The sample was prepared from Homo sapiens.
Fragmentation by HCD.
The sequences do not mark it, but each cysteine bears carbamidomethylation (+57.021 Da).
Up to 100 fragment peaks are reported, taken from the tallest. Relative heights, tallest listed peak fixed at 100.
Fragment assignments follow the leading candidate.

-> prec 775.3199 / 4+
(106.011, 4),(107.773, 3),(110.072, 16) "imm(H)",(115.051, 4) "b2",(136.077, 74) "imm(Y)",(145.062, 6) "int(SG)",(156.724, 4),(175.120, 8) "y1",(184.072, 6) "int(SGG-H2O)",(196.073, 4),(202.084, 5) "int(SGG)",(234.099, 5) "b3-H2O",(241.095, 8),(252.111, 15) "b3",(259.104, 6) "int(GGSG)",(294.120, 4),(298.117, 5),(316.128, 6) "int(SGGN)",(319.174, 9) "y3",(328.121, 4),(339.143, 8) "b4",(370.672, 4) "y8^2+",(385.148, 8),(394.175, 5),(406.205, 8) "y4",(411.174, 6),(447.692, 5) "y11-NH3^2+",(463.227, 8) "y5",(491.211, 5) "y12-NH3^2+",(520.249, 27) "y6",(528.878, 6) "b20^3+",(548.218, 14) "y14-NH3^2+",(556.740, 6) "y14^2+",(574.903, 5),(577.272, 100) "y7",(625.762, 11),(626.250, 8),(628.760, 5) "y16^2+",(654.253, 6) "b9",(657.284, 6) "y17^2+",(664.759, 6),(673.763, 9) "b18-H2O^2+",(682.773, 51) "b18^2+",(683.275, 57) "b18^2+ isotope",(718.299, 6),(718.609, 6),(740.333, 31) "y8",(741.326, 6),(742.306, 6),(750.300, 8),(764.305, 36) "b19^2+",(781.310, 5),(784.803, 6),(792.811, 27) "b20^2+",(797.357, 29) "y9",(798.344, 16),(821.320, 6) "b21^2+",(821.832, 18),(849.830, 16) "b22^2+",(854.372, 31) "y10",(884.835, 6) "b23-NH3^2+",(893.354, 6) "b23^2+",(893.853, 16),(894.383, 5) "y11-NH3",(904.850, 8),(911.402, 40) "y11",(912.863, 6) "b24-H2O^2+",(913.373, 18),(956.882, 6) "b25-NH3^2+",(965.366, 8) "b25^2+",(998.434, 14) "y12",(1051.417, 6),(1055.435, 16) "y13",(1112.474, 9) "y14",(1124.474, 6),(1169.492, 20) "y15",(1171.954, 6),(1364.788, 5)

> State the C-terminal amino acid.
Arginine (R)

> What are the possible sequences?
GGHSGGSGGGHSGGSGGNYGGGSGSGGGSGGGYGGGSGSR
Conf.: 99%
Alternative assignments: none close

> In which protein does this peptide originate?
Keratin, type I cytoskeletal 9 (KRT9, P35527), residues 540 to 579.